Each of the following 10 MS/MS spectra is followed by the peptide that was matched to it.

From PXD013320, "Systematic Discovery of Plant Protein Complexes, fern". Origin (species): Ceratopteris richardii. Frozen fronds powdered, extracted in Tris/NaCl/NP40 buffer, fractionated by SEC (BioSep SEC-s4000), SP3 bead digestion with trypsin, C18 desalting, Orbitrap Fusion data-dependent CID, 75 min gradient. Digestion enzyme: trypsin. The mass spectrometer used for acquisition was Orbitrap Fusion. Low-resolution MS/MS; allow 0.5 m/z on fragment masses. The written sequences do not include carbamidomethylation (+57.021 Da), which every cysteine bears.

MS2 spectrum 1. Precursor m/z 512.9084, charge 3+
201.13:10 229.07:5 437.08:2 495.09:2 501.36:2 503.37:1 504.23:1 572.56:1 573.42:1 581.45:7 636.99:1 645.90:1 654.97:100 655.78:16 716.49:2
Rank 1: DIFQEVYDGHWK
Confidence: 0.90
Also possible: none
Monoisotopic mass: 1535.7045 Da | Share of listed intensity explained: 81% | Bonds covered: 2 of 11 | Species: Ceratopteris richardii
Explained peaks: 581.45 y9 2+, 654.97 y10 2+, 437.08 y10 3+, 229.07 b2, 201.13 a2

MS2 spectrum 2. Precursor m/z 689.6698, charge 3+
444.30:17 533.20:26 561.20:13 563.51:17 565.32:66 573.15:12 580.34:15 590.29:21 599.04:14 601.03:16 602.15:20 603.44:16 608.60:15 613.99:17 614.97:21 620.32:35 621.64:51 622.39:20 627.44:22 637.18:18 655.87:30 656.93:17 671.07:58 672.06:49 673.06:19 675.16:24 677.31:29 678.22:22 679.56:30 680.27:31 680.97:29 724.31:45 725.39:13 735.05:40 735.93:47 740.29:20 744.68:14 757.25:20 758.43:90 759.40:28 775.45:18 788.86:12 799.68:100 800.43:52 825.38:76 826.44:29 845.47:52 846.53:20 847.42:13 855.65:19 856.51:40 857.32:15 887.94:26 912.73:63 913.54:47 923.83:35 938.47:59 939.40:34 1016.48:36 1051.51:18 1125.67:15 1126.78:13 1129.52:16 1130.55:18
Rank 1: AQDEEALMQIITYDAVEK
Confidence: 0.99
Also possible: none
Monoisotopic mass: 2065.9878 Da | Share of listed intensity explained: 30% | Bonds covered: 9 of 17 | Species: Ceratopteris richardii
Explained peaks: 561.20 y5, 724.31 y6, 825.38 y7, 938.47 y8, 1051.51 y9, 590.29 y10 2+, 655.87 y11 2+, 444.30 b4, 573.15 b5, 757.25 b7, 1016.48 b9, 1129.52 b10, 565.32 b10 2+, 621.64 b11 2+, 740.29 b7-NH3, 725.39 y6 isotope, 826.44 y7 isotope, 939.40 y8 isotope

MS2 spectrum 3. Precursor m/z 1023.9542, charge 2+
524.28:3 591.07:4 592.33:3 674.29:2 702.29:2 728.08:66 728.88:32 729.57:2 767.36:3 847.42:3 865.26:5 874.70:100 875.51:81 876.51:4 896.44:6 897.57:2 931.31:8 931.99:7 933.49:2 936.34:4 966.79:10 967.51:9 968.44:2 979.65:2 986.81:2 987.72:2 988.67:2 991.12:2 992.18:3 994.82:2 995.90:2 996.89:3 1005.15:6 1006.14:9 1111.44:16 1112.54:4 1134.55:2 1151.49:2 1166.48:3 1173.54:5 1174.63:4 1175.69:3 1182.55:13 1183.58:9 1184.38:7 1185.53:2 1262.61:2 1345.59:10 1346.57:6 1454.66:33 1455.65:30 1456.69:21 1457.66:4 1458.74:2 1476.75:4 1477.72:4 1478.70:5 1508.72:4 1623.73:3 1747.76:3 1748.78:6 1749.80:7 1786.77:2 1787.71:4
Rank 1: M[Oxidation]IYDYYASGAEDQYTLK
Confidence: 0.90
Also possible: none
Monoisotopic mass: 2045.8928 Da | Share of listed intensity explained: 18% | Bonds covered: 11 of 16 | Species: Ceratopteris richardii
Explained peaks: 524.28 y4, 767.36 y6, 896.44 y7, 967.51 y8, 1111.44 y10, 1182.55 y11, 1345.59 y12, 1508.72 y13, 1623.73 y14, 1786.77 y15, 702.29 b5, 865.26 b6, 936.34 b7, 1151.49 b10, 1787.71 b15, 847.42 b6-H2O, 674.29 a5, 897.57 y7 isotope, 968.44 y8 isotope, 1112.54 y10 isotope, 1183.58 y11 isotope, 1346.57 y12 isotope

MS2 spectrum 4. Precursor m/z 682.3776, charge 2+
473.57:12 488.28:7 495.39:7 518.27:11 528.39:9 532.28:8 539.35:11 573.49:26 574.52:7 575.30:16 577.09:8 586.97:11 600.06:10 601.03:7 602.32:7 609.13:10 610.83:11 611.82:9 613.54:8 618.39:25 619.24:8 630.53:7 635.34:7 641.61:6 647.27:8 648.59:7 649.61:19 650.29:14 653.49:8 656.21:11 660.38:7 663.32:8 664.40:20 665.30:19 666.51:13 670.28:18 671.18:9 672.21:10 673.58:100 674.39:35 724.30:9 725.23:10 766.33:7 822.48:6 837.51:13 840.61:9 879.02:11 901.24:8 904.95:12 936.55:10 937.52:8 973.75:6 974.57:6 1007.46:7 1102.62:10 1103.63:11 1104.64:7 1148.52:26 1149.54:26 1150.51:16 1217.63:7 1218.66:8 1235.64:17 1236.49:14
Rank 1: KSPDVIAEYTLK
Confidence: 0.99
Also possible: none
Monoisotopic mass: 1362.7395 Da | Share of listed intensity explained: 31% | Bonds covered: 7 of 11 | Species: Ceratopteris richardii
Explained peaks: 653.49 y5, 724.30 y6, 837.51 y7, 936.55 y8, 1148.52 y10, 1235.64 y11, 618.39 y11 2+, 840.61 b8, 635.34 y5-H2O, 1218.66 y11-NH3, 822.48 b8-H2O, 673.58 precursor-H2O 2+, 1236.49 y11 isotope

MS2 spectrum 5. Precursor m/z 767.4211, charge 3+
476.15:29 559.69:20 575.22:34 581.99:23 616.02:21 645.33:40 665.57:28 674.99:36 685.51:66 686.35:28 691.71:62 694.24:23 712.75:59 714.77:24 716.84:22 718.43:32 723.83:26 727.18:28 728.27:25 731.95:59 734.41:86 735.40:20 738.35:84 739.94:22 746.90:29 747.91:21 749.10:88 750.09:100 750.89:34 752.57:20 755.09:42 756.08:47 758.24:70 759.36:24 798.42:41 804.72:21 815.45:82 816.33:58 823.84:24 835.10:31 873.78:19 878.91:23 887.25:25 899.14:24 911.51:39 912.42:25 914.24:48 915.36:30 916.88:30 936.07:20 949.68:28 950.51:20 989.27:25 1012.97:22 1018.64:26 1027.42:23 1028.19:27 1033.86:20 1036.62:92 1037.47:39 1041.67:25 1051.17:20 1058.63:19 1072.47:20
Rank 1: VEPNSTVAIFGLGTVGLAVAEGAK
Confidence: 0.90
Also possible: none
Monoisotopic mass: 2299.2424 Da | Share of listed intensity explained: 18% | Bonds covered: 6 of 23 | Species: Ceratopteris richardii
Explained peaks: 645.33 y7, 815.45 y9, 1036.62 y22 2+, 798.42 b8, 911.51 b9, 1058.63 b10, 734.41 b15-H2O 2+, 912.42 b9 isotope

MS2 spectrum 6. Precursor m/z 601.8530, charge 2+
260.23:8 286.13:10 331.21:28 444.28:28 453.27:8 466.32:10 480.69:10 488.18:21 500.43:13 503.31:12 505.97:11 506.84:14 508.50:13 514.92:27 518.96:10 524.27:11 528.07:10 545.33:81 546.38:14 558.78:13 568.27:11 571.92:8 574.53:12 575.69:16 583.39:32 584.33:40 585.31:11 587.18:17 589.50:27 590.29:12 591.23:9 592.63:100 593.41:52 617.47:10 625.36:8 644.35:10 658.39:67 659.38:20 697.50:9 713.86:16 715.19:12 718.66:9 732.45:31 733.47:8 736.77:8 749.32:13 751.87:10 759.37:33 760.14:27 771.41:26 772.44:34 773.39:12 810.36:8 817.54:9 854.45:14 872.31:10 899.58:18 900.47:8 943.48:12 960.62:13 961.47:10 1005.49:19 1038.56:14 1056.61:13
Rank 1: SSEQLLTIALK
Confidence: 0.99
Also possible: none
Monoisotopic mass: 1201.6918 Da | Share of listed intensity explained: 43% | Bonds covered: 9 of 10
Explained peaks: 260.23 y2, 331.21 y3, 444.28 y4, 545.33 y5, 658.39 y6, 771.41 y7, 899.58 y8, 514.92 y9 2+, 759.37 b7, 943.48 b9, 1056.61 b10, 286.13 b3-H2O, 854.45 b8-H2O, 1038.56 b10-H2O, 592.63 precursor-H2O 2+, 546.38 y5 isotope, 659.38 y6 isotope, 900.47 y8 isotope

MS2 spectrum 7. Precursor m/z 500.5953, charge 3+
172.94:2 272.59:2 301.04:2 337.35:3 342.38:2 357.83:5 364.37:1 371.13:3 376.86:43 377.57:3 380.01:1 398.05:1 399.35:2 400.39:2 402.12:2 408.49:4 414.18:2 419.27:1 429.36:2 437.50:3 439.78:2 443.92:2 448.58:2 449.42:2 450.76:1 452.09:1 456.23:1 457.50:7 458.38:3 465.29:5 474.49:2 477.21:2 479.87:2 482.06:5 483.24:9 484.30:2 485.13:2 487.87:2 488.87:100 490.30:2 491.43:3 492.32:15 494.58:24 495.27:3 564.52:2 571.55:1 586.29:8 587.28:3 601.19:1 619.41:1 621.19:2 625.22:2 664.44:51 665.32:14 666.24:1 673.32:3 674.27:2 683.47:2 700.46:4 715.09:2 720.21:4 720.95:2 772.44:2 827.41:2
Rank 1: ATSEKPNVSPENVK
Confidence: 0.99
Also possible: none
Monoisotopic mass: 1498.7627 Da | Share of listed intensity explained: 56% | Bonds covered: 7 of 13 | Species: Ceratopteris richardii
Explained peaks: 488.87 y4, 586.29 y5, 673.32 y6, 772.44 y7, 492.32 y9 2+, 664.44 y12 2+, 715.09 y13 2+, 172.94 b2, 483.24 y9-H2O 2+, 494.58 precursor-H2O 3+, 587.28 y5 isotope

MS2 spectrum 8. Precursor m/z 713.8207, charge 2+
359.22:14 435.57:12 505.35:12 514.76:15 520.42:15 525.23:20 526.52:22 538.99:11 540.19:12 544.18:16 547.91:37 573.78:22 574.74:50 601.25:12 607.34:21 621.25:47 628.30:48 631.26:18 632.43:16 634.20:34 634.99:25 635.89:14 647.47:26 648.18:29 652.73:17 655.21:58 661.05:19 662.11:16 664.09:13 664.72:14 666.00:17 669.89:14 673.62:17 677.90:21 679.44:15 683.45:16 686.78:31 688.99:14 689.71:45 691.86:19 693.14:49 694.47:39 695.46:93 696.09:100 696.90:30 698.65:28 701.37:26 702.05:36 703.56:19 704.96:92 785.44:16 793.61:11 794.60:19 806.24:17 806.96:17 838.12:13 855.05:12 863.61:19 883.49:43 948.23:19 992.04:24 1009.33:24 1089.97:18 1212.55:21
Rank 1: VDGGYEIGTESGDK
Confidence: 0.90
Also possible: none
Monoisotopic mass: 1425.6260 Da | Share of listed intensity explained: 13% | Bonds covered: 3 of 13 | Species: Ceratopteris richardii
Explained peaks: 693.14 y7, 806.24 y8, 1212.55 y12, 621.25 b6, 704.96 precursor-H2O 2+

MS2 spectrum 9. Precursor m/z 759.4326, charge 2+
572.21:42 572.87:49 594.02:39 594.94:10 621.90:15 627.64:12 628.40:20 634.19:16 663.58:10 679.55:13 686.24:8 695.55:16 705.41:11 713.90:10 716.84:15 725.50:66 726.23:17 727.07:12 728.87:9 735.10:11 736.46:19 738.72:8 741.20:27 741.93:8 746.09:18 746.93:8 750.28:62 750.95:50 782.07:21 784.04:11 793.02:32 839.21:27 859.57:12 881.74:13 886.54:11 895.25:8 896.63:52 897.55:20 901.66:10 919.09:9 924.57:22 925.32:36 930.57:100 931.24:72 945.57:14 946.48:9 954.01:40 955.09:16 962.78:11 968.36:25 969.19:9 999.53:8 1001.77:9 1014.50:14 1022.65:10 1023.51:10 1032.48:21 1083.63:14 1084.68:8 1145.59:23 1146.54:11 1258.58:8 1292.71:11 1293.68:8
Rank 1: KPFLSESAVGELLK
Confidence: 0.99
Also possible: none
Monoisotopic mass: 1516.8501 Da | Share of listed intensity explained: 15% | Bonds covered: 5 of 13 | Species: Ceratopteris richardii
Explained peaks: 945.57 y9, 1032.48 y10, 1292.71 y12, 695.55 y13 2+, 1258.58 b12, 1014.50 y10-H2O, 999.53 b10-NH3, 1145.59 y11 or b11, 750.28 precursor-H2O 2+, 946.48 y9 isotope, 1293.68 y12 isotope

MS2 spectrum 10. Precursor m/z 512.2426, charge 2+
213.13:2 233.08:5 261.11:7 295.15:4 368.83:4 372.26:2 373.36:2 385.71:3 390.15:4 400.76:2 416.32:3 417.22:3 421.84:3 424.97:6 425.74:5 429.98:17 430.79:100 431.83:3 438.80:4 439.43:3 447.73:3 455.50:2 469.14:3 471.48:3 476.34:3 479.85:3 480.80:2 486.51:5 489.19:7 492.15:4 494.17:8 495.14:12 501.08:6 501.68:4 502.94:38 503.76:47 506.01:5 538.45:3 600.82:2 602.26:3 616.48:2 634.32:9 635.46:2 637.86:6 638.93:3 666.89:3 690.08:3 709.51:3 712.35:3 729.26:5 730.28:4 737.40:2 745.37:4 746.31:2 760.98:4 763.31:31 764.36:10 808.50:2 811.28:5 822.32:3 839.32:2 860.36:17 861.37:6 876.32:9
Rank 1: YPEKPNFE
Confidence: 0.99
Also possible: none
Monoisotopic mass: 1022.4709 Da | Share of listed intensity explained: 54% | Bonds covered: 5 of 7 | Species: Ceratopteris richardii
Explained peaks: 295.15 y2, 634.32 y5, 763.31 y6, 860.36 y7, 430.79 y7 2+, 261.11 b2, 390.15 b3, 729.26 b6, 876.32 b7, 489.19 y4-NH3, 745.37 y6-H2O, 712.35 b6-NH3, 233.08 a2, 502.94 precursor-H2O 2+, 635.46 y5 isotope, 764.36 y6 isotope, 861.37 y7 isotope